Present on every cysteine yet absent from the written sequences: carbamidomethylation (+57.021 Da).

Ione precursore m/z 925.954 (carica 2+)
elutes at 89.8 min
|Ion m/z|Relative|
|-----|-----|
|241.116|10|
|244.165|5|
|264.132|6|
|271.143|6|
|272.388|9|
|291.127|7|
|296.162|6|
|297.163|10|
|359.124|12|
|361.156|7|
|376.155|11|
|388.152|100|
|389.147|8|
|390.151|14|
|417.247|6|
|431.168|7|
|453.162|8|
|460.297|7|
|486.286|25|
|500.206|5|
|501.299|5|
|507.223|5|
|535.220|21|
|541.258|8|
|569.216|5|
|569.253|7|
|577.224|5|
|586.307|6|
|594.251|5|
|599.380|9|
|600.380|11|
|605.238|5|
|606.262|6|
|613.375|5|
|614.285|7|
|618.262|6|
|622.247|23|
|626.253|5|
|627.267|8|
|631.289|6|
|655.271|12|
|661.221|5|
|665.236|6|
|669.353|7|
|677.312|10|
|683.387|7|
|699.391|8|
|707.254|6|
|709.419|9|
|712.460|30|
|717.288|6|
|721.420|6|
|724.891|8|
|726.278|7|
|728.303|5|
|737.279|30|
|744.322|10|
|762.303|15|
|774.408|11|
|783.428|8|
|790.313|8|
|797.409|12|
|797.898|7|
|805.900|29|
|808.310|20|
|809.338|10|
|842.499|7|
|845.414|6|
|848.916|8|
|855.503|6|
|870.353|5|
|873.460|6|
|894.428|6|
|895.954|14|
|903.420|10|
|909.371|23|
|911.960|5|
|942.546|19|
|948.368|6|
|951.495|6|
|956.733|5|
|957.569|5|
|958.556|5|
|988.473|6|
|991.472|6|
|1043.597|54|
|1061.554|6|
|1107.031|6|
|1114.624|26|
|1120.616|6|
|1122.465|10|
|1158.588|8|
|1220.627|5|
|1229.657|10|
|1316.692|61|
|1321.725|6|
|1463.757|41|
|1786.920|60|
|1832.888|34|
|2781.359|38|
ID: DLM(ox)FSDSPTELIELPK, very likely
Theoretical neutral mass: 1849.9019 Da
Intensity explained: 10%
Backbone bonds with an ion: 6 of 15
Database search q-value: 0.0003
Precursor neutral mass: 1849.893 Da
Order taken from the database: D1-M3, F4-P8, T9-E10, E13-L14, P15-K16
Assignments: y2 at 244.165 | b3 at 376.155 | y4 at 486.286 | y5 at 599.380 | y6 at 712.460 | b8 at 909.371 | y8 at 942.546

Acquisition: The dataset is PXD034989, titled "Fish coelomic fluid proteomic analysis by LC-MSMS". Cleaved with trypsin. The instrument used was timsTOF Pro.